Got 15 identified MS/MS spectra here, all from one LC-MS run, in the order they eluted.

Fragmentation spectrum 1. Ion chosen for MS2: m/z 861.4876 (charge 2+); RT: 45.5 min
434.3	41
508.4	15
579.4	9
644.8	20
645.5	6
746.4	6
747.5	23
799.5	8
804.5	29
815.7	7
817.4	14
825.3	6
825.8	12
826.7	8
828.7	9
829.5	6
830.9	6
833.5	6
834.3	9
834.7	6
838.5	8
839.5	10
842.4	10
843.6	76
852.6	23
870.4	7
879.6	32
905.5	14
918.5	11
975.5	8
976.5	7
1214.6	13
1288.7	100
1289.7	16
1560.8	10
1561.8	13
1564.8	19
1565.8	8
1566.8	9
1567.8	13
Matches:
1) [TMTpro]-EPGGTATGPAAGK[TMTpro] (99%)
Calculated monoisotopic mass: 1720.9605 Da | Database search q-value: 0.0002 | Source protein: chitinase (KY5_1172, A0A291Q350) | Neutral mass: 1720.961 Da
Peaks accounted for:
  434.3 b1
  508.4 y2
  579.4 y3
  644.8 y12 2+
  645.5 b4
  746.4 b5
  747.5 y5
  799.5 b6-H2O
  804.5 y6
  817.4 b6
  852.6 precursor-H2O 2+
  905.5 y7
  918.5 b7
  975.5 b8
  1214.6 b11
  1288.7 y12
  1289.7 y12 13C

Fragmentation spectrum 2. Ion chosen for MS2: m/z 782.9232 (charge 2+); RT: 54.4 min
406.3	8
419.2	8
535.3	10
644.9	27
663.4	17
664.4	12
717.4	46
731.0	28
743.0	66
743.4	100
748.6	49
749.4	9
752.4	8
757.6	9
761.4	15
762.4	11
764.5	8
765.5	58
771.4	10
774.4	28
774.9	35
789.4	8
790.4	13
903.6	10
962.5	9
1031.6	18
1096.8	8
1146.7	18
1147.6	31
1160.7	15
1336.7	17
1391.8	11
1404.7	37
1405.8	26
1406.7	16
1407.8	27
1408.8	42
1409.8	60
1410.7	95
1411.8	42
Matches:
1) [TMTpro]-TEQIGQGQPFR (90%)
Calculated monoisotopic mass: 1563.8330 Da | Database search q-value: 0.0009 | Source protein: Catalyzes the cleavage of p-aminobenzoyl-glutamate to p-aminobenzoate and glutamate, subunit A (KY5_0868, A0A291Q315) | Neutral mass: 1563.832 Da
Peaks accounted for:
  406.3 b1
  419.2 y3
  535.3 b2
  663.4 b3
  774.9 precursor-NH3 2+
  789.4 y7
  1146.7 b8

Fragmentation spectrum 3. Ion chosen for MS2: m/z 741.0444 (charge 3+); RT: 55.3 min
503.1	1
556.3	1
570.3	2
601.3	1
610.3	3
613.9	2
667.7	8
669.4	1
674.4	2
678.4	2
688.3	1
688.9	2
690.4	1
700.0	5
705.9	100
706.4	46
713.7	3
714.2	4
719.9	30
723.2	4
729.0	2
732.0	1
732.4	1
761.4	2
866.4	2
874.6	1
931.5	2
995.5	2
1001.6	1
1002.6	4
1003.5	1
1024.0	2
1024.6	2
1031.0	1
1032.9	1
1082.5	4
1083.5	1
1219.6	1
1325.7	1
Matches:
1) [TMTpro]-TGLNAIGAHSETSAM[Oxidation]IGDR (99%)
Calculated monoisotopic mass: 2220.1129 Da | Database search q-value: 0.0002 | Source protein: Putative NagD-like phosphatase, Actinobacterial subfamily (KY5_2994c, A0A291Q8Q6) | Neutral mass: 2220.111 Da
Peaks accounted for:
  570.3 b9 2+
  610.3 y11 2+
  613.9 b10 2+
  719.9 b12-H2O 2+
  761.4 b5
  995.5 y9
  1002.6 b8
  1003.5 b8 13C
  1082.5 y10
  1083.5 y10 13C

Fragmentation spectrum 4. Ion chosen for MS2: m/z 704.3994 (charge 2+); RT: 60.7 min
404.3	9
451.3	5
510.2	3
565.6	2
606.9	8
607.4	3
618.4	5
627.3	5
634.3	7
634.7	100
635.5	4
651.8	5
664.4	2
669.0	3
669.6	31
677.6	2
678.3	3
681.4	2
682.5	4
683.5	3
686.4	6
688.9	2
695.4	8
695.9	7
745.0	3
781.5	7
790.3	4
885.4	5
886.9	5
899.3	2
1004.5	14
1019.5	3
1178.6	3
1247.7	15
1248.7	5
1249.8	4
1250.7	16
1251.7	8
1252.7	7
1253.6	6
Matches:
1) [TMTpro]-VTLYPSNGPR (90%)
Calculated monoisotopic mass: 1406.7843 Da | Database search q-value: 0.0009 | Neutral mass: 1406.784 Da
Peaks accounted for:
  404.3 b1
  618.4 b3
  627.3 y6
  695.4 precursor-H2O 2+
  781.5 b4
  790.3 y7
  885.4 y8-H2O
  1004.5 y9

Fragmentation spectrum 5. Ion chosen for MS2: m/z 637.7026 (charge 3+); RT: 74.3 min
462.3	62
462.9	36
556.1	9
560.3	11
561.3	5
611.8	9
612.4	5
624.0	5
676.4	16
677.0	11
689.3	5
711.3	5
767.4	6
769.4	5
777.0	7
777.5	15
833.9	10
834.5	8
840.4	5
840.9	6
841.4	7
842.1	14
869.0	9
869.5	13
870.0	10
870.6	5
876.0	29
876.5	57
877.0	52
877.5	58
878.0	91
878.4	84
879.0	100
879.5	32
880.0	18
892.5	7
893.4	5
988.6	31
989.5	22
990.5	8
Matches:
1) [TMTpro]-AK[TMTpro]DWLESNLAR (90%)
Calculated monoisotopic mass: 1910.0871 Da | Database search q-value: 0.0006 | Source protein: Circadian input-output histidine kinase CikA (KY5_2675, A0A291Q895) | Neutral mass: 1910.086 Da
Peaks accounted for:
  462.3 b3 2+
  560.3 y5
  561.3 y5 13C
  611.8 b5 2+
  676.4 b6 2+
  689.3 y6
  777.0 b8 2+
  833.9 b9 2+
  869.5 b10 2+
  988.6 y8
  989.5 y8 13C

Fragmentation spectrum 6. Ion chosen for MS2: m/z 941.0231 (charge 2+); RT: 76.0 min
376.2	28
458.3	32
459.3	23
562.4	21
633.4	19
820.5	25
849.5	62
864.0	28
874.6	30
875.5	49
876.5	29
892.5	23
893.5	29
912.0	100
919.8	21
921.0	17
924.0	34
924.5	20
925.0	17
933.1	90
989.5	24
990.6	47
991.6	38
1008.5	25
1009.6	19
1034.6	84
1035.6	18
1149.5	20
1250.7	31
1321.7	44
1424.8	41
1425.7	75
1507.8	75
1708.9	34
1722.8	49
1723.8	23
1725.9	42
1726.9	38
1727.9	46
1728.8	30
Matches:
1) [TMTpro]-VLELDDRYDVIAR (90%)
Calculated monoisotopic mass: 1880.0328 Da | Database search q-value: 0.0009 | Source protein: Small ribosomal subunit protein uS9 (rpsI, A0A291QEA9) | Neutral mass: 1880.032 Da
Peaks accounted for:
  376.2 a1
  458.3 y4
  874.6 b5
  892.5 y7
  989.5 b6

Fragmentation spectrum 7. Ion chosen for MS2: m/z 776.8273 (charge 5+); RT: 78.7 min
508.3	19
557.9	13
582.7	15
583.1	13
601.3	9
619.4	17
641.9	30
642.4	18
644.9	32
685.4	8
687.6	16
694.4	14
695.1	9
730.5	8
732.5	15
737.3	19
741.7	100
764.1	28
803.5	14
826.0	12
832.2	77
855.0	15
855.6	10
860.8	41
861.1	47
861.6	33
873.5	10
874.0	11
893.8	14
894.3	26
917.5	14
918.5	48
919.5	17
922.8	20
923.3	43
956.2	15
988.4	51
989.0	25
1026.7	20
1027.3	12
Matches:
1) [TMTpro]-QSVIADPVSVSFGTQQWPHTDDK[TMTpro]PVTK[TMTpro] (99%)
Calculated monoisotopic mass: 3879.0988 Da | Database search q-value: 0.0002 | Neutral mass: 3879.100 Da
Peaks accounted for:
  601.3 b3-H2O or b9 2+
  619.4 b3
  732.5 b4
  764.1 y14 3+
  803.5 b5
  832.2 y16 3+
  861.1 y17 3+
  918.5 b6
  919.5 b6 13C
  956.2 y20 3+
  988.4 y21 3+

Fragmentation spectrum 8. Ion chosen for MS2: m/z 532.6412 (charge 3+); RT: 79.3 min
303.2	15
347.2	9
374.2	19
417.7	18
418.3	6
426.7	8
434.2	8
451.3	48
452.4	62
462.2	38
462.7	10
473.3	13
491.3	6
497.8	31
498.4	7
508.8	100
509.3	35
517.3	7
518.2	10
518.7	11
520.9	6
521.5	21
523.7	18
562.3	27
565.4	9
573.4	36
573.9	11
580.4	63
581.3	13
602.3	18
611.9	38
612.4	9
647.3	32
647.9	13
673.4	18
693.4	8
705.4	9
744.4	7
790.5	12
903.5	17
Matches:
1) [TMTpro]-LSVTFAAEVAQR (99%)
Calculated monoisotopic mass: 1594.9003 Da | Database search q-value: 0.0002 | Neutral mass: 1594.902 Da
Peaks accounted for:
  303.2 y2
  374.2 y3
  418.3 b1
  462.2 b6 2+
  473.3 y4
  497.8 b7 2+
  562.3 b8 2+
  602.3 y5
  611.9 b9 2+
  647.3 b10 2+
  673.4 y6
  705.4 b4
  744.4 y7

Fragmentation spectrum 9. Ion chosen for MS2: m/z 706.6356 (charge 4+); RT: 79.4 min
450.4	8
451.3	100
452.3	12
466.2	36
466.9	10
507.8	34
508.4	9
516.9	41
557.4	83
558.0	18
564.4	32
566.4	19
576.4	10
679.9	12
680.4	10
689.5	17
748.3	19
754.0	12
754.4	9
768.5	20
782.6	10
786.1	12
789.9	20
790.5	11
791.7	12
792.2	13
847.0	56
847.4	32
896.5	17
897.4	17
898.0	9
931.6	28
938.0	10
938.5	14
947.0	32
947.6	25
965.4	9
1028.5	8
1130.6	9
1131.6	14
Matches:
1) [TMTpro]-VTALNQTVNYGGGDVVYGM[Oxidation]IK[TMTpro] (99%)
Calculated monoisotopic mass: 2822.5134 Da | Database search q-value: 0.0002 | Source protein: Serine protease (KY5_1625c, A0A291Q580) | Neutral mass: 2822.513 Da
Peaks accounted for:
  451.3 y1
  452.3 y1 13C
  466.2 y5 2+ or b6 2+
  516.9 b7 2+
  564.4 y2
  576.4 b3
  679.9 y10 2+
  689.5 b4
  768.5 y4
  789.9 y12 2+
  847.0 y13 2+
  896.5 y14 2+
  897.4 b15 2+
  931.6 y5 or b6
  938.0 b16-H2O 2+ or y15-H2O 2+
  947.0 y15 2+ or b16 2+
  1028.5 b17 2+
  1130.6 b19 2+
  1131.6 b8

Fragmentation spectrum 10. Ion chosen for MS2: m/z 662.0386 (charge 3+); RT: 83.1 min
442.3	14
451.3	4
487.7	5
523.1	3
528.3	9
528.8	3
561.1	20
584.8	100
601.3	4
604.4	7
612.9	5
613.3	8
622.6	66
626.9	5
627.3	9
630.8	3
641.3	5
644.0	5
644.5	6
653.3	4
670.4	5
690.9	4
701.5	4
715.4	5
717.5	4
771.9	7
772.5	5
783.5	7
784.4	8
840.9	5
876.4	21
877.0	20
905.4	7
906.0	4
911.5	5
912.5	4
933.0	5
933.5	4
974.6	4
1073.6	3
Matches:
1) [TMTpro]-GPLEGDTVQLDIPAVR (90%)
Calculated monoisotopic mass: 1983.0961 Da | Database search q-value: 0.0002 | Source protein: Pyrophosphate--fructose 6-phosphate 1-phosphotransferase (pfp, A0A291Q5P3) | Neutral mass: 1983.094 Da
Peaks accounted for:
  442.3 y4
  528.3 b8-H2O 2+
  601.3 b9 2+
  653.3 y6-NH3
  670.4 y6
  701.5 b4
  715.4 b11 2+
  771.9 b12 2+
  783.5 y7
  911.5 y8
  912.5 y8 13C
  974.6 b7
  1073.6 b8

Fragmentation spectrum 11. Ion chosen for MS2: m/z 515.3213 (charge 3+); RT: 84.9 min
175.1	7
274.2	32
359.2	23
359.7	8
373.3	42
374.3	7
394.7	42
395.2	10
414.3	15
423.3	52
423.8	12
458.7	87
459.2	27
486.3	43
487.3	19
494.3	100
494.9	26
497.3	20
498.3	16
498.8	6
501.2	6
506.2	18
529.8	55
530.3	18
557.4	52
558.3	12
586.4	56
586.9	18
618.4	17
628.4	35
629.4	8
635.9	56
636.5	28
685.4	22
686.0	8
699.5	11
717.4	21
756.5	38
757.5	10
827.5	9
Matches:
1) [TMTpro]-ELAVAGAAALVVR (99%)
Calculated monoisotopic mass: 1542.9418 Da | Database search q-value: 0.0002 | Source protein: Putative DNA-binding protein (KY5_7737, A0A291QMU8) | Neutral mass: 1542.942 Da
Peaks accounted for:
  175.1 y1
  274.2 y2
  359.2 b4 2+
  373.3 y3
  374.3 y3 13C
  414.3 y9 2+ or b6-H2O 2+
  423.3 b6 2+
  458.7 b7 2+
  486.3 y4
  487.3 y4 13C
  494.3 b8 2+
  529.8 b9 2+
  557.4 y5
  558.3 y5 13C
  586.4 b10 2+
  618.4 b3
  628.4 y6
  629.4 y6 13C
  635.9 b11 2+
  685.4 b12 2+
  699.5 y7 or b4-H2O
  717.4 b4
  756.5 y8
  757.5 y8 13C
  827.5 y9

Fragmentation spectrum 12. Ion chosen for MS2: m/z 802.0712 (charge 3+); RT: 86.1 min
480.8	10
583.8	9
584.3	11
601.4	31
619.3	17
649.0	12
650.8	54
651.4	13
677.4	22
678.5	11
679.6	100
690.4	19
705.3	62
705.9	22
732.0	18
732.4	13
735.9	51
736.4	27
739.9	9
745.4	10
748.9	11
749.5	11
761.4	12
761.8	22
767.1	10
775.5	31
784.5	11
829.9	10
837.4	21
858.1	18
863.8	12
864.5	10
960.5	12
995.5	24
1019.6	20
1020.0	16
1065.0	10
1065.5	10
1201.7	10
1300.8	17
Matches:
1) [TMTpro]-STVNTM[Oxidation]VDQLSAFADEVTR (90%)
Calculated monoisotopic mass: 2403.1912 Da | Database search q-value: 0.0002 | Source protein: Circadian input-output histidine kinase CikA (KY5_2675, A0A291Q895) | Neutral mass: 2403.192 Da
Peaks accounted for:
  619.3 y5
  649.0 b9 2+
  690.4 y6
  705.3 b10 2+
  739.9 b11-H2O 2+
  748.9 b11 2+
  775.5 b12-H2O 2+
  784.5 b12 2+
  837.4 y7
  858.1 b13 2+
  995.5 y9
  1065.0 b17 2+

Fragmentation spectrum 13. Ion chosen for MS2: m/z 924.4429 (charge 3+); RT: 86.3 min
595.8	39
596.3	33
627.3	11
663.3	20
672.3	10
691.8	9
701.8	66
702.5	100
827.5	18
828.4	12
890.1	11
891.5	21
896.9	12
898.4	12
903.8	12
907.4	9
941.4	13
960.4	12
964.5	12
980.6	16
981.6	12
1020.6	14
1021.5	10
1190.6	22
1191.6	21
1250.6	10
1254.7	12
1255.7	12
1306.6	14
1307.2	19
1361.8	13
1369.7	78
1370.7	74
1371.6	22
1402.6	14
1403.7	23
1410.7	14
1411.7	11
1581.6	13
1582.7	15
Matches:
1) [TMTpro]-GWDLDSLYDPDPEHSLTTYSR (90%)
Calculated monoisotopic mass: 2770.3047 Da | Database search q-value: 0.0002 | Source protein: Malonyl CoA-acyl carrier protein transacylase (KY5_7336, A0A291QLK1) | Neutral mass: 2770.307 Da
Peaks accounted for:
  595.8 y10 2+
  627.3 y5
  663.3 b3
  701.8 y12 2+
  827.5 y7
  828.4 y7 13C
  891.5 b5
  941.4 y16 2+
  960.4 b6-H2O
  964.5 y8
  1190.6 y10
  1191.6 y10 13C
  1254.7 b8
  1369.7 b9
  1370.7 b9 13C
  1402.6 y12
  1581.6 b11
  1582.7 b11 13C

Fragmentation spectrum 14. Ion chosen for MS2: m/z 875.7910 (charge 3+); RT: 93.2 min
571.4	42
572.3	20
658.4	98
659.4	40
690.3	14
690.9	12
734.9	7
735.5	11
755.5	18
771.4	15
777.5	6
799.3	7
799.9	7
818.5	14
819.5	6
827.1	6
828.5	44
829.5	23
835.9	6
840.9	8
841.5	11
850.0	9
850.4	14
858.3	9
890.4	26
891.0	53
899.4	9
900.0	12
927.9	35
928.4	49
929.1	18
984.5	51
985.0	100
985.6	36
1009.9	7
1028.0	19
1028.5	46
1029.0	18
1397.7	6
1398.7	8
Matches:
1) [TMTpro]-ELDGVSYESIAETVGISPEAVR (90%)
Calculated monoisotopic mass: 2624.3506 Da | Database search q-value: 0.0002 | Source protein: RNA polymerase sigma factor RpoE (KY5_6523, A0A291QIK0) | Neutral mass: 2624.351 Da
Peaks accounted for:
  571.4 y5
  572.3 y5 13C
  658.4 y6
  659.4 y6 13C
  734.9 b11 2+
  771.4 y7
  799.9 b12 2+
  818.5 b5
  819.5 b5 13C
  828.5 y8
  829.5 y8 13C
  840.9 b13-H2O 2+
  850.4 b13 2+
  899.4 b14 2+
  928.4 b15 2+
  984.5 b16 2+
  1028.0 b17 2+
  1397.7 b10

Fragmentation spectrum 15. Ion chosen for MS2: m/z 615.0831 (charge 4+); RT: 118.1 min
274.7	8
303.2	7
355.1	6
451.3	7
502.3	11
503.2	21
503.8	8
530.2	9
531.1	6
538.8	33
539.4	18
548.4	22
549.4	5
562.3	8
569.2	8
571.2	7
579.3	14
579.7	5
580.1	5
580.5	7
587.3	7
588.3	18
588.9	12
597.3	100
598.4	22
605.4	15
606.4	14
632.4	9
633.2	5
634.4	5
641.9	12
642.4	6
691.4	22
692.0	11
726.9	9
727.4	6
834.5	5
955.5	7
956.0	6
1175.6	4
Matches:
1) [TMTpro]-SLEENQAVSFDVTQGPK[TMTpro] (99%)
Calculated monoisotopic mass: 2456.3044 Da | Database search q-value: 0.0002 | Source protein: Cold shock protein CspD (KY5_4638c, A0A291QDS1) | Neutral mass: 2456.303 Da
Peaks accounted for:
  274.7 y2 2+
  303.2 y3 2+
  451.3 y1
  503.2 b6 2+
  538.8 b7 2+
  548.4 y2
  549.4 y2 13C
  579.3 b8-H2O 2+
  587.3 y3-H2O
  588.3 b8 2+ or y3-NH3
  605.4 y3
  634.4 b3
  641.9 y9 2+
  691.4 y10 2+
  726.9 y11 2+
  834.5 y5
  955.5 b15 2+
  1175.6 b8

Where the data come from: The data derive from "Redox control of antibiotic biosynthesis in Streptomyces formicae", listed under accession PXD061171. The sample comes from Streptomyces formicae. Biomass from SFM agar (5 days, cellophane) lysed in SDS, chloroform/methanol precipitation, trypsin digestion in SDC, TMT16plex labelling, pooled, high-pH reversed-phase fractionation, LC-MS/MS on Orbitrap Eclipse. The sample: material: whole-cell biomass; medium: SFM agar; time: 5 days growth. Proteins were proteolysed with trypsin. Acquired on Orbitrap Eclipse with CID. Fragment m/z values are accurate only to about 0.5.